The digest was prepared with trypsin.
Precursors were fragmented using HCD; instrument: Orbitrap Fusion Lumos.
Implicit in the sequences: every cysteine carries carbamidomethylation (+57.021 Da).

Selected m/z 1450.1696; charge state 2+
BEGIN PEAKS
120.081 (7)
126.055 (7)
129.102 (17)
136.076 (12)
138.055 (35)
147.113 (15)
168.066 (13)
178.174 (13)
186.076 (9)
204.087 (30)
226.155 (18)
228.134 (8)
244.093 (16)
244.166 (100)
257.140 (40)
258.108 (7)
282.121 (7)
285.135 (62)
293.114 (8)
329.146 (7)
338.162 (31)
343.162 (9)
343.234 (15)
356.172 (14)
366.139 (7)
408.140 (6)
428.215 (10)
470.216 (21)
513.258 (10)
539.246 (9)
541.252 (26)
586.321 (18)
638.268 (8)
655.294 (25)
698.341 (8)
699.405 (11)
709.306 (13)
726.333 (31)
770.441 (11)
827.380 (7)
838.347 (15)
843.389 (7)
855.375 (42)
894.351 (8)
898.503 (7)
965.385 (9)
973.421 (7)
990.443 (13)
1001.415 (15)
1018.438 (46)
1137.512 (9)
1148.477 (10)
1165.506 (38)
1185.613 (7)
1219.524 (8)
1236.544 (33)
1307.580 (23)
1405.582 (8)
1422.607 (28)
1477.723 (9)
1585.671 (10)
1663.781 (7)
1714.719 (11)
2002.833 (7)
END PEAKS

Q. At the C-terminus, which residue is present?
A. Lysine, i.e. K.

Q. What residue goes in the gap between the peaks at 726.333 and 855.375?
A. The gap comes to 129.042. The residue that fits is glutamate (E), residue mass 129.043.

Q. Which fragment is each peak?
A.
120.08,imm. F
129.10,y1-H2O+
136.08,imm. Y
147.11,y1+
226.16,y2-H2O+
228.13,LN internal
244.09,NE internal
244.17,y2+
257.14,a2+
258.11,EQ internal
285.14,b2+
293.11,EY internal
329.15,AEQ internal
338.16,b3-H2O+
343.16,NEV internal
343.23,y3+
356.17,b3+
408.14,DYE internal
428.22,ALNE internal
470.22,b4+
513.26,a5+
541.25,b5+
586.32,y5+
638.27,b6-NH3+
655.29,b6+
698.34,a7+
699.41,y6+
709.31,b7-NH3+
726.33,b7+
770.44,y7+
827.38,a8+
838.35,b8-NH3+
855.38,b8+
898.50,y8+
990.44,a9+
1001.42,b18++
1018.44,b9+
1137.51,a10+
1148.48,b10-NH3+
1165.51,b10+
1185.61,y11+
1219.52,b11-NH3+
1236.54,b11+
1307.58,b12+
1405.58,b13-NH3+
1422.61,b13+
1477.72,y13+
1585.67,b14+
1663.78,y15+
1714.72,b15+

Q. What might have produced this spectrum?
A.
  HFANANAEYFAADYESAEQALNEVPK (0.99)

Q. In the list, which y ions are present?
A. y1, y2, y3, y5, y6, y7, y8, y11, y13 and y15.

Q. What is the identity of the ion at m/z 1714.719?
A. Ion b15+ is the peak at m/z 1714.719: the first 15 residues (HFANANAEYFAADYE), charge 1+.

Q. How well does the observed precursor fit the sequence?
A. The deviation from the calculated m/z of 1450.1621 is +5.2 ppm.